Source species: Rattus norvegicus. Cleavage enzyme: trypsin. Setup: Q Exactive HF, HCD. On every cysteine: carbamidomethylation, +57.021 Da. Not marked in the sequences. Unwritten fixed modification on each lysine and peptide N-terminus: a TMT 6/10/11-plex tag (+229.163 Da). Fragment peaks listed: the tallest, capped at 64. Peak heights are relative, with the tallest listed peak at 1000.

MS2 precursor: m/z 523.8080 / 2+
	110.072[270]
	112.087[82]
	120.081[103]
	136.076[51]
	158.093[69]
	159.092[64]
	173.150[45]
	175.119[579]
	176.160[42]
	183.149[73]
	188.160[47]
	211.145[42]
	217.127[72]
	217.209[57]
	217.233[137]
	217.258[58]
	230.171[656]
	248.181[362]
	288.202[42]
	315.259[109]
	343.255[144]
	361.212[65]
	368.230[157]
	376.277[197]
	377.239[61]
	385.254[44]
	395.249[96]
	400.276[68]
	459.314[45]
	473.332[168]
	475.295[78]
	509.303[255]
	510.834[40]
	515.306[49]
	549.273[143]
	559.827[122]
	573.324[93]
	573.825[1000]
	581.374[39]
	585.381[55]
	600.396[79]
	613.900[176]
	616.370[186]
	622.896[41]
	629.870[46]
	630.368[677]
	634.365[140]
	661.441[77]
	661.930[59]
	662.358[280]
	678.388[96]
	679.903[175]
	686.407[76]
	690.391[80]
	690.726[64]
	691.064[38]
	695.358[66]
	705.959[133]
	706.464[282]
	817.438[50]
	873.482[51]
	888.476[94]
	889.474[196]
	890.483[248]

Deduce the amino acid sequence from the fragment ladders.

The precursor has m/z 523.8080 and charge 2+, which gives a neutral mass of 1045.601 Da.

From a start of water plus a proton (19.018), the y ions read from the C-terminal end:
y1 175.119: +156.101 = R
y2 288.202: +113.083 = L/I
y3 385.254: +97.052 = P
y(n) 686.407: +301.153 = an unassigned stretch
Remainder from the last y ion to MH+: 360.20 = M with the terminal +229.16

Reading from the N-terminal end, the b series starts at a proton (1.007):
b1 361.212: +360.205 = M with the terminal +229.16
b3 549.273: +188.061 = a gap that fits G + M, or S + T (order open)
b4 662.358: +113.085 = L/I
Subtract the last b ion from the whole peptide (MH+, less water): 366.24 = an unassigned stretch

That gives M[gap 188.061]LPLR; these steps do not settle the rest. Read L as L or I.

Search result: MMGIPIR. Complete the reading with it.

188.061 Da is MG, whose residues add up to 188.062.
Total: 1045.598 Da calculated, 1045.601 Da from the precursor.

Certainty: confident, 99%
Fragment matches: whole tag 230.171, y1 175.119, b4 662.358, y3-NH3 368.230, b3 549.273, a4 634.365, Imm-R-NH3 112.087, y6 686.407, y1-NH3 158.093, b1 361.212, y3 385.254, y2 288.202